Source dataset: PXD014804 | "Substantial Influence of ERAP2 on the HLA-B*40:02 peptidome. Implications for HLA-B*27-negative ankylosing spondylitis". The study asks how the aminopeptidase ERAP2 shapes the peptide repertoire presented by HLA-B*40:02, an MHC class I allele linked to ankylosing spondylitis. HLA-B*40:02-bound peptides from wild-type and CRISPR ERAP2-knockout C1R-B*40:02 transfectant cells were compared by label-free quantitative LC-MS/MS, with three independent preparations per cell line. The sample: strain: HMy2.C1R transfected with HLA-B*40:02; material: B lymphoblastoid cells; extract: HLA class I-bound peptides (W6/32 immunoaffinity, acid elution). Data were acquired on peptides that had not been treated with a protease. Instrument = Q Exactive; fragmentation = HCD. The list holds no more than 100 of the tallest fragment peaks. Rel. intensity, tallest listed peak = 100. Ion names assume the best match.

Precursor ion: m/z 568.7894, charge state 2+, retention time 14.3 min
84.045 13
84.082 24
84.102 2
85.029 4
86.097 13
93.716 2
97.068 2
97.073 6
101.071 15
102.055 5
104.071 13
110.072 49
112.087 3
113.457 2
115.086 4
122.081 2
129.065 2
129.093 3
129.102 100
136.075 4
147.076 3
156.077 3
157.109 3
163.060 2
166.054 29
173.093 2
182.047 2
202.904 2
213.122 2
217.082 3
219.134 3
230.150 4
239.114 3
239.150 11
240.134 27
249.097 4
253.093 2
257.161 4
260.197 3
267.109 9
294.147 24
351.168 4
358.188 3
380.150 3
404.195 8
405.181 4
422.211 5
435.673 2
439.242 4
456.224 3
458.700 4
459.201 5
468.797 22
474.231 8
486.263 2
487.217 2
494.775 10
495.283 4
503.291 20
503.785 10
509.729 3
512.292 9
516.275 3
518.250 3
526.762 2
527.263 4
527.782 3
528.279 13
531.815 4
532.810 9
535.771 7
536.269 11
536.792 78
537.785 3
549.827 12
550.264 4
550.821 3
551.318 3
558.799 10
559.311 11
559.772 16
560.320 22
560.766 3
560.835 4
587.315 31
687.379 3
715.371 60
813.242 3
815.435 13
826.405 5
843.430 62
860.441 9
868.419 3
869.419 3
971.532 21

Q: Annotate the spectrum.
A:
| m/z | ion |
|---|---|
| 166.054 | y1 |
| 294.147 | y2 |
| 422.211 | y3 |
| 550.264 | y4 |
| 474.231 | b4 |
| 587.315 | b5 |
| 715.371 | b6 |
| 358.188 | b6^2+ |
| 843.430 | b7 |
| 971.532 | b8 |
| 486.263 | b8^2+ |
| 230.150 | y2-CH4SO |
| 404.195 | y3-H2O |
| 405.181 | y3-NH3 |
| 456.224 | b4-H2O |
| 826.405 | b7-NH3 |
| 687.379 | a6 |
| 815.435 | a7 |
| 536.792 | p-CH4SO^2+ |
| 84.045 | imm(E-H2O) |
| 84.082 | imm(K-NH3) |
| 86.097 | imm(L/I) |
| 101.071 | imm(Q) |
| 102.055 | imm(E) |
| 112.087 | imm(R-NH3) |

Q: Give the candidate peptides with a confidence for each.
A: RETSLQQKM(ox), firm, 99%

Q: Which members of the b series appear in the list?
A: b4, b5, b6, b7 and b8.